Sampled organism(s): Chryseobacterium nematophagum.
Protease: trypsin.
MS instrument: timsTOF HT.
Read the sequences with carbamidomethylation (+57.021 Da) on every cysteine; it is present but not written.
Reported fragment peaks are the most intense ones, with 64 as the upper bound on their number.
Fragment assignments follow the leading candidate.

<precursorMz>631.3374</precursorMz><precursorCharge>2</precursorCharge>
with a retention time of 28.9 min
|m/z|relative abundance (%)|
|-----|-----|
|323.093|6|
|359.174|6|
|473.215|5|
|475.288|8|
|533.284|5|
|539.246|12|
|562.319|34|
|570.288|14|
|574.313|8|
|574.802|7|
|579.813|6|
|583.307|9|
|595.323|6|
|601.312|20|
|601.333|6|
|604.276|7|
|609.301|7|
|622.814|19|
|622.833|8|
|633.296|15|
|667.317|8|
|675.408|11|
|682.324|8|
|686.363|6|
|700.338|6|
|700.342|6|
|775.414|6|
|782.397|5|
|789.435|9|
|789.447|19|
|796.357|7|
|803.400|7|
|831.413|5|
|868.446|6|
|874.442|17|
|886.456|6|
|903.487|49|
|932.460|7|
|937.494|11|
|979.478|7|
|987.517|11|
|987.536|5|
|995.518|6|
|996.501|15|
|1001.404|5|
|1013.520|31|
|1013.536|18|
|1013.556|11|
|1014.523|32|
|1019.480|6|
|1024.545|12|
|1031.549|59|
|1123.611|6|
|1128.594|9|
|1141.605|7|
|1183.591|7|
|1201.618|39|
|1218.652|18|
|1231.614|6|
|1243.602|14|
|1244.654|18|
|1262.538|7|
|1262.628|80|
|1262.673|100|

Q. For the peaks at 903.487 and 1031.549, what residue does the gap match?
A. Taking the difference yields 128.062, in agreement with glutamine (Q), residue mass 128.059.

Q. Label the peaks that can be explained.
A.
* 475.288 = y4
* 562.319 = y5
* 675.408 = y6
* 789.447 = y7
* 903.487 = y8
* 1031.549 = y9
* 359.174 = b3
* 473.215 = b4
* 700.342 = b6
* 886.456 = y8-NH3
* 1013.536 = y9-H2O
* 1014.523 = y9-NH3
* 622.814 = parent-NH3^2

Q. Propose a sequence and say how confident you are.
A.
1. MVQNNLSQLSK (prob. 99%)